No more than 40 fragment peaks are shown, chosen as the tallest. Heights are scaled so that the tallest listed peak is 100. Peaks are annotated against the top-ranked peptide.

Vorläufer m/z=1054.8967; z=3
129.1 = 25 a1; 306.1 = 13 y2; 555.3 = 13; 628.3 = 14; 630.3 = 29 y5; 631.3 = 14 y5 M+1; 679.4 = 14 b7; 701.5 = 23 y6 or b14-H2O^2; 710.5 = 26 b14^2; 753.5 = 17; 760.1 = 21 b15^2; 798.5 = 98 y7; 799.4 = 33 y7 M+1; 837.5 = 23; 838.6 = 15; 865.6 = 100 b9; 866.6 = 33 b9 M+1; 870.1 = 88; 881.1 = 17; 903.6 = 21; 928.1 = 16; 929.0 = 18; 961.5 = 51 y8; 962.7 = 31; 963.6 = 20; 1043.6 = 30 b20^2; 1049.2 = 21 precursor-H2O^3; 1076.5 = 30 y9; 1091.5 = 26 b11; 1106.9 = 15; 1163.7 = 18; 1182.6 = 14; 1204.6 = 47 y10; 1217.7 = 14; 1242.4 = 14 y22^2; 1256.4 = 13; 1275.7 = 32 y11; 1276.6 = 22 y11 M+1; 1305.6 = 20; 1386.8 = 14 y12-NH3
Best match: RPVVGAVSVPELTNVQLQAQDYPAPNIMR (0.99)
Modifications: none | Error: +0.9 ppm | Bond coverage: 12 of 28 | Protein's organism: Mus musculus

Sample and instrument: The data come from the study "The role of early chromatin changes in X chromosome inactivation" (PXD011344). The sample was sourced from Mus musculus. Sample conditions: strain: TX1072 female embryonic stem cell line or derived clone; material: embryonic stem cell nuclear extract; extract: anti-FLAG immunoprecipitation, on-bead digest. Digestion protease: trypsin. Run on Orbitrap Fusion, fragmented with HCD. Fragment tolerance: 0.5 m/z.